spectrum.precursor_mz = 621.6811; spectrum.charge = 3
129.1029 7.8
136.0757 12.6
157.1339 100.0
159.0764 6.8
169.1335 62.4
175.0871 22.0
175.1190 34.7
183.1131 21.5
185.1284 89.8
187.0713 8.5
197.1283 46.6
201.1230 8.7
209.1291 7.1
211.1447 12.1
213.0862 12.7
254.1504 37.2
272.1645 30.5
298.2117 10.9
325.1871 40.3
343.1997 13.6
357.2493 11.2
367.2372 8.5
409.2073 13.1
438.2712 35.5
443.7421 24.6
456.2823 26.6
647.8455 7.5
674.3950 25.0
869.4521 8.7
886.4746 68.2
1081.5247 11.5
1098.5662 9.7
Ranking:
1) ALLSAIPVPDPDIERTR, secure
Molecular formula: C82H139N23O26
Precursor error: -2.5 ppm
Measured neutral mass: 1862.021 Da
Explained peaks:
m/z 157.13: a2
m/z 159.08: int SA
m/z 169.13: int PV-CO
m/z 175.12: y1
m/z 183.11: int LS-H2O
m/z 185.13: b2
m/z 197.13: int PV
m/z 201.12: int LS
m/z 211.14: int IP
m/z 213.09: int PD
m/z 298.21: b3
m/z 367.24: b4-H2O
m/z 409.21: int PVPD
m/z 438.27: b5-H2O
m/z 443.74: y7++
m/z 456.28: b5
m/z 647.85: y11++
m/z 674.40: y5
m/z 869.45: y7-NH3
m/z 886.47: y7
m/z 1081.52: y9-NH3

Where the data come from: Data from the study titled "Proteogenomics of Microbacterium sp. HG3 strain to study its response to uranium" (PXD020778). Sample organism: Microbacterium sp. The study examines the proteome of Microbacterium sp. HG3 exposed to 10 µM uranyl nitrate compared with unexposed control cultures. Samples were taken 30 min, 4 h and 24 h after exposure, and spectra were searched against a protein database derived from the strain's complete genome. Conditions of this sample: strain: HG3. Digestion was done with trypsin. Acquisition instrument: Q Exactive HF.